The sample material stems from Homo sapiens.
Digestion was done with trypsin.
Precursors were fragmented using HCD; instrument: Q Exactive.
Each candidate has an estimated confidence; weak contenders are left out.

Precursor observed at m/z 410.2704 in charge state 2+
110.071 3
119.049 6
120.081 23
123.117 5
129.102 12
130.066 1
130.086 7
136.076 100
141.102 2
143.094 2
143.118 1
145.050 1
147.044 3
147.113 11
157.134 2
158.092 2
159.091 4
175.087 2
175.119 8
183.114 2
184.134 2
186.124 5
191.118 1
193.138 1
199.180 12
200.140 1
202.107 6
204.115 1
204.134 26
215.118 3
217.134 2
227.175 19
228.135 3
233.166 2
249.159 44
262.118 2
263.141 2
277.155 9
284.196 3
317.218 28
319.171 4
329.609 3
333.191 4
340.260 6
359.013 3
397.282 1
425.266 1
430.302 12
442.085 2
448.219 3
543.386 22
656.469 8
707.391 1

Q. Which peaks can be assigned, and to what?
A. 147.113 -> y1 +K | 430.302 -> y4 +GLI | 543.386 -> y5 +L | 656.469 -> y6 +L | 277.155 -> b2 +YL | 129.102 -> y1-H2O | 130.086 -> y1-NH3 | 249.159 -> a2 | 199.180 -> int. LL-CO | 227.175 -> int. LL | 284.196 -> int. LLG | 397.282 -> int. LLGL | 136.076 -> imm. Y

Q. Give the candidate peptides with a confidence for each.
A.
1. YLLGLIK	probable

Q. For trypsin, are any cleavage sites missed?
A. No.

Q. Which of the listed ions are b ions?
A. b2.